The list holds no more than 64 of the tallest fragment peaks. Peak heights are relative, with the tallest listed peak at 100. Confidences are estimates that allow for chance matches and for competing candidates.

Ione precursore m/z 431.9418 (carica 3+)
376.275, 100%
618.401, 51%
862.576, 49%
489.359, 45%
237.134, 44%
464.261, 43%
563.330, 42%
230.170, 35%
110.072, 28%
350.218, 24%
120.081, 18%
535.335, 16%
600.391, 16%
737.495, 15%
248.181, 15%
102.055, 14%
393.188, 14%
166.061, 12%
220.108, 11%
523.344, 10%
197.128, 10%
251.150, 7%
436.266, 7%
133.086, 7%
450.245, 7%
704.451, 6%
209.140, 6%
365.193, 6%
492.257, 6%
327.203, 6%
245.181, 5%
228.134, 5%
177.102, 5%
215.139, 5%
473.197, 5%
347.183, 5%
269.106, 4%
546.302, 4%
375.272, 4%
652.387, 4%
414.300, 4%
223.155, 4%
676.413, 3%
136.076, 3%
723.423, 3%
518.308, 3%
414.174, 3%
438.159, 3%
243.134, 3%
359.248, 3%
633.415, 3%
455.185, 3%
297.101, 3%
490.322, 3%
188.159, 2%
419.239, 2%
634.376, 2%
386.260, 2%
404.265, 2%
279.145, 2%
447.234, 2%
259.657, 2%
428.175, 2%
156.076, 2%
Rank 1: VHINVIEIK(+229.16) (99%)
PTMs: a TMT 6/10/11-plex tag on K9
Precursor mass error: +1.3 ppm
Intensity explained: 68%
Bonds covered: 7 of 8
Source protein: Small ribosomal subunit protein uS3 (rpsC, P66552)
Protein positions: 98-106
Protein's organism: Staphylococcus aureus
Observed mass: 1292.804 Da
Order taken from the database: V1-H2
Peak labels: 376.275 = y1 +K(+229.16), 489.359 = y2 +I, 245.181 = y2^2, 618.401 = y3 +E, 237.134 = b2 +VH, 350.218 = b3 +I, 464.261 = b4 +N, 563.330 = b5 +V, 676.413 = b6 +I, 359.248 = y1-NH3, 600.391 = y3-H2O, 447.234 = b4-NH3, 546.302 = b5-NH3, 209.140 = a2, 436.266 = a4, 535.335 = a5, 215.139 = IE-CO internal, 223.155 = HI-CO internal, 228.134 = IN internal, 243.134 = IE internal, 251.150 = HI internal, 327.203 = INV internal, 365.193 = HIN internal, 102.055 = E immonium, 110.072 = H immonium, 230.170 = tag ion

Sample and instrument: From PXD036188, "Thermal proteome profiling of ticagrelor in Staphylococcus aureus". Sampled organism(s): Staphylococcus aureus. Cells or lysate treated with ticagrelor doses, heated across a temperature range; soluble protein collected, processed by modified SP3, trypsin-digested, TMT-labelled, analysed by shotgun LC-MS/MS on a Q Exactive Orbitrap. Conditions of this sample: tmt mix: ticagrelor doses and temperatures (2D thermal proteome profiling). Digestion protease: trypsin. For these measurements the instrument was Q Exactive.